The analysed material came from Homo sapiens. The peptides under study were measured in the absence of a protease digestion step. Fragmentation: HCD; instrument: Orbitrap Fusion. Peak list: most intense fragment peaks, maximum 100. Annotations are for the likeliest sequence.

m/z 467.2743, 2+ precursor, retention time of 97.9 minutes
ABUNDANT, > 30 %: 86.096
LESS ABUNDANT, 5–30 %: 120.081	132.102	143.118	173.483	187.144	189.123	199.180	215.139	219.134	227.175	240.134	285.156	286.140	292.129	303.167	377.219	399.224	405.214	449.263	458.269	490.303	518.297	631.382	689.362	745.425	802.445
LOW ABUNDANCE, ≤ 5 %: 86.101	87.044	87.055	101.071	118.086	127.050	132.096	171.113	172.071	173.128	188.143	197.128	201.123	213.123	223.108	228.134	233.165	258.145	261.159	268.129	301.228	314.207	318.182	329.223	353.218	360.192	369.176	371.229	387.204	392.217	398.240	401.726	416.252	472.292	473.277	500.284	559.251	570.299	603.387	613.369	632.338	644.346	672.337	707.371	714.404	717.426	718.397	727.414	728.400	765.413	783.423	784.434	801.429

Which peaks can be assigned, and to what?
y1+ 132.102
y2+ 189.123
y3+ 303.167
y4+ 416.252
y7+ 707.371
b2+ 227.175
b3+ 314.207
b4+ 371.229
b5+ 518.297
b6+ 631.382
b7+ 745.425
b8+ 802.445
y2-H2O+ 171.113
y3-H2O+ 285.156
y3-NH3+ 286.140
y4-H2O+ 398.240
y4-NH3+ 399.224
y7-H2O+ 689.362
b4-H2O+ 353.218
b5-H2O+ 500.284
b6-H2O+ 613.369
b7-H2O+ 727.414
b7-NH3+ 728.400
b8-H2O+ 784.434
a2+ 199.180
a5+ 490.303
a6+ 603.387
a7+ 717.426
precursor-H2O++ 458.269
internal-NG 172.071
internal-LS-CO 173.128
internal-LS 201.123
internal-IN 228.134
internal-FI-CO 233.165
internal-LSG-H2O 240.134
internal-LSG 258.145
internal-FI 261.159
internal-SGF 292.129
internal-GFI 318.182
internal-LSGF 405.214
imm L/I 86.096
imm N 87.055
imm F 120.081

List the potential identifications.
ILSGFINGL
Est. probability: 95%

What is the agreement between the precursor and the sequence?
m/z calculated: 467.2738. Resulting error: +1.0 ppm.

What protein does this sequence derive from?
Proton-coupled zinc antiporter SLC30A5 (SLC30A5, Q8TAD4), residues 486 to 494.

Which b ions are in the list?
b2, b3, b4, b5, b6, b7 and b8.

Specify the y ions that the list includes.
y1, y2, y3, y4 and y7.